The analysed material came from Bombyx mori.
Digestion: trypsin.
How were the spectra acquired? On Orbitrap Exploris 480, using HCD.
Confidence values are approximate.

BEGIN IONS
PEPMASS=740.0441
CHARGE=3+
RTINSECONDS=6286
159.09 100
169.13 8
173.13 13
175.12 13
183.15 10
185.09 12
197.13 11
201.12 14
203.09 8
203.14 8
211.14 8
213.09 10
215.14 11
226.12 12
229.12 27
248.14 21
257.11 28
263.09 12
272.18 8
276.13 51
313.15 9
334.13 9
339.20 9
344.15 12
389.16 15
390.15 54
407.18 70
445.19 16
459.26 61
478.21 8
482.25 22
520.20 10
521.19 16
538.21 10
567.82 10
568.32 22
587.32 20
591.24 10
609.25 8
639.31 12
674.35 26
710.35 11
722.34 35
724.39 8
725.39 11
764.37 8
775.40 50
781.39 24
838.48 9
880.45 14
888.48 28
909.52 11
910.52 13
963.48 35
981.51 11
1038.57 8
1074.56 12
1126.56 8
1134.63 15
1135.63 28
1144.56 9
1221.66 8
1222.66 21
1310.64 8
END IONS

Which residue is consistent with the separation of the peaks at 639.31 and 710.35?
The separation is 71.04, consistent with alanine (A) at residue mass 71.04.

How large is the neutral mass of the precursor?
2217.110 Da, calculated as (m/z − 1.00728) × 3.

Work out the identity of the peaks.
m/z 159.09: W immonium
m/z 183.15: a2
m/z 211.14: b2
m/z 226.12: int. GAP
m/z 313.15: int. PSQ
m/z 339.20: b3
m/z 459.26: y4
m/z 587.32: y6
m/z 639.31: b6
m/z 674.35: y7
m/z 710.35: b7
m/z 764.37: b8-NH3
m/z 775.40: y8
m/z 781.39: b8
m/z 880.45: b9
m/z 888.48: y9
m/z 963.48: b10-H2O
m/z 981.51: b10
m/z 1074.56: y10
m/z 1126.56: b11-H2O
m/z 1144.56: b11

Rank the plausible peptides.
PLQNADAAVTYWLTSGAPSQK
Match confidence: confident, 99%

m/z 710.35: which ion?
The m/z 710.35 peak is b7, meaning the first 7 residues (PLQNADA), charge 1+.